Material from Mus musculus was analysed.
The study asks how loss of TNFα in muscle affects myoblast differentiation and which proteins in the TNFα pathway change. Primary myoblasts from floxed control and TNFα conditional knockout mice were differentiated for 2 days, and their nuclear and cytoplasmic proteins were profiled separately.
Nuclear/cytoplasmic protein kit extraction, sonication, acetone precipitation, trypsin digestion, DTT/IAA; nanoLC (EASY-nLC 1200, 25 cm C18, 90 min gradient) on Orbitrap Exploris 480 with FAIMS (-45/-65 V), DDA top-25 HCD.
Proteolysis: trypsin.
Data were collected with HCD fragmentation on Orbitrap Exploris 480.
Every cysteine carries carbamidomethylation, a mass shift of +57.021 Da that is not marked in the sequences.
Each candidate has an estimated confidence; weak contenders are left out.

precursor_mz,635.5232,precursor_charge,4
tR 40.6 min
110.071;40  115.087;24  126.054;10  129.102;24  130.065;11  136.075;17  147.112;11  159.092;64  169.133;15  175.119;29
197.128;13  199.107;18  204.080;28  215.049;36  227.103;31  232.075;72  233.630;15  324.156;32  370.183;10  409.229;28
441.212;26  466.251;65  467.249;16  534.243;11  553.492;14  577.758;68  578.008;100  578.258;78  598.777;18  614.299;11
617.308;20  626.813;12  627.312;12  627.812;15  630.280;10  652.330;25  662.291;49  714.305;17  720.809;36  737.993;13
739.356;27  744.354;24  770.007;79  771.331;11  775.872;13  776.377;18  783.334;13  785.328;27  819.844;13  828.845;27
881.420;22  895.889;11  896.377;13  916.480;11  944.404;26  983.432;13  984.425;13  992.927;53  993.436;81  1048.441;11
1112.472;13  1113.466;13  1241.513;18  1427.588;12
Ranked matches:
  ACPPEPPPEHWEEDESWGPHR (0.99)
PTMs: only the fixed ones
Calculated monoisotopic mass: 2538.0659 Da
Error: -0.9 ppm
Explained intensity: 68%
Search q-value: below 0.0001
Organism: Mus musculus
Residues whose order the peaks leave open: A1-C2, P4-E5, P8-H10, D14-E15, P19-H20
Explained peaks: y19^4 isotope at 578.008; y16^2 isotope at 993.436; y19^3 at 770.007; y19^4 2nd isotope at 578.258; b2 at 232.075; y19^4 at 577.758; y4 at 466.251; W immonium at 159.092; y16^2 at 992.927; y16^3 at 662.291; H immonium at 110.071; int PPE at 324.156; int PE at 227.103; y1 at 175.119; y3 at 409.229; a2 at 204.080; y6 at 739.356; y15^2 at 944.404; y5 at 652.330; int PE-CO at 199.107; y10 at 1241.513; b12^2 at 714.305; y4^2 at 233.630; y18^4 at 553.492; b10 isotope at 1113.466; y16-NH3^2 at 984.425; y8 at 983.432; b10 at 1112.472; b12 at 1427.588; y14^2 at 895.889; y17-H2O^2 at 1048.441; y6^2 at 370.183